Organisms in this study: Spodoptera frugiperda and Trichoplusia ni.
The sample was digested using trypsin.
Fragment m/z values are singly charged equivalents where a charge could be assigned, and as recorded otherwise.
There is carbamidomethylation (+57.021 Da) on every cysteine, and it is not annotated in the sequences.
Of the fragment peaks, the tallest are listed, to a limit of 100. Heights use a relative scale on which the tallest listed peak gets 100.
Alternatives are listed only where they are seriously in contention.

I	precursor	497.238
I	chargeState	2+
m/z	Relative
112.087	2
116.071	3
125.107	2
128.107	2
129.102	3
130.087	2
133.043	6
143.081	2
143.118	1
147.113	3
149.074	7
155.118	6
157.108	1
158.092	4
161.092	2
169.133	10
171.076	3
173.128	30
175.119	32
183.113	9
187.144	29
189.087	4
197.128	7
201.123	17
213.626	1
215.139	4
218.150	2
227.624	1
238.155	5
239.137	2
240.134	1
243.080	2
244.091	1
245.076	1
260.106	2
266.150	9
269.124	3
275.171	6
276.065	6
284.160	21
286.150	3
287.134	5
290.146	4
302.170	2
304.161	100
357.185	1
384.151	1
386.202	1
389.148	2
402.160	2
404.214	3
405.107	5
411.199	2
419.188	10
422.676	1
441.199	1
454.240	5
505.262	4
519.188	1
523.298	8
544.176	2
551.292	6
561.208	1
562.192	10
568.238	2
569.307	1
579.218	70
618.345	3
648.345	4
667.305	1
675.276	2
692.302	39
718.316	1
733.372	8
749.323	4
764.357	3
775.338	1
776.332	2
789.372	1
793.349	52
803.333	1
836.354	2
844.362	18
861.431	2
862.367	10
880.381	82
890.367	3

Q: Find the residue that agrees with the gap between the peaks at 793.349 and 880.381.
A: Taking the difference yields 87.032, in agreement with serine (S), residue mass 87.032.

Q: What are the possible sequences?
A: ISTICDER
Certainty: 0.99

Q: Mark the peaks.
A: 175.119 [y1] | 304.161 [y2] | 419.188 [y3] | 579.218 [y4] | 692.302 [y5] | 793.349 [y6] | 880.381 [y7] | 201.123 [b2] | 302.170 [b3] | 157.108 [y1-H2O] | 158.092 [y1-NH3] | 286.150 [y2-H2O] | 287.134 [y2-NH3] | 402.160 [y3-NH3] | 561.208 [y4-H2O] | 562.192 [y4-NH3] | 675.276 [y5-NH3] | 775.338 [y6-H2O] | 862.367 [y7-H2O] | 183.113 [b2-H2O] | 284.160 [b3-H2O] | 173.128 [a2] | 161.092 [int(ST-CO)] | 171.076 [int(ST-H2O)] | 187.144 [int(TI-CO)] | 189.087 [int(ST)] | 197.128 [int(TI-H2O)] | 215.139 [int(TI)] | 245.076 [int(DE)] | 276.065 [int(CD)] | 389.148 [int(ICD)] | 405.107 [int(CDE)] | 112.087 [Imm-R-NH3] | 133.043 [Imm-C(cam)]